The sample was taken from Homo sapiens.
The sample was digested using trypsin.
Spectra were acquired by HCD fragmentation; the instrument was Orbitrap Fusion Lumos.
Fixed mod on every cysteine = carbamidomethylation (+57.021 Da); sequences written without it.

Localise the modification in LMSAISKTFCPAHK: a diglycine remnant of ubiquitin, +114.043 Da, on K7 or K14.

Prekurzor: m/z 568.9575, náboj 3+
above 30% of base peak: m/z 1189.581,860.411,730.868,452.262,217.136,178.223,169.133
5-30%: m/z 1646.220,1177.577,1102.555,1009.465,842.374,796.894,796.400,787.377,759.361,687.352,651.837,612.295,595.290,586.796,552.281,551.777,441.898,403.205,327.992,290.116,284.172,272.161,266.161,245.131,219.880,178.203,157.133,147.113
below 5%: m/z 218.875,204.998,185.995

The modification must be on K7, not on K14, to fit y4+ at 452.262, y6+ at 759.361 and y7+ at 860.411. Modification site K7, peptide LMSAISK(+114.04)TFCPAHK.

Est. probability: 0.99
Interpreted peaks: y1+ 147.11 | a2+ 217.14 | b2+ 245.13 | y2-H2O+ 266.16 | internal-SAI 272.16 | y2+ 284.17 | internal-MSA 290.12 | b4+ 403.21 | y4+ 452.26 | y8++ 551.78 | y8++ iso1 552.28 | y9++ 595.29 | y5+ 612.30 | y10++ 651.84 | y11++ 687.35 | y12++ 730.87 | y6+ 759.36 | y13-H2O++ 787.38 | y13++ 796.40 | y7+ 860.41 | y8+ 1102.56 | y9+ 1189.58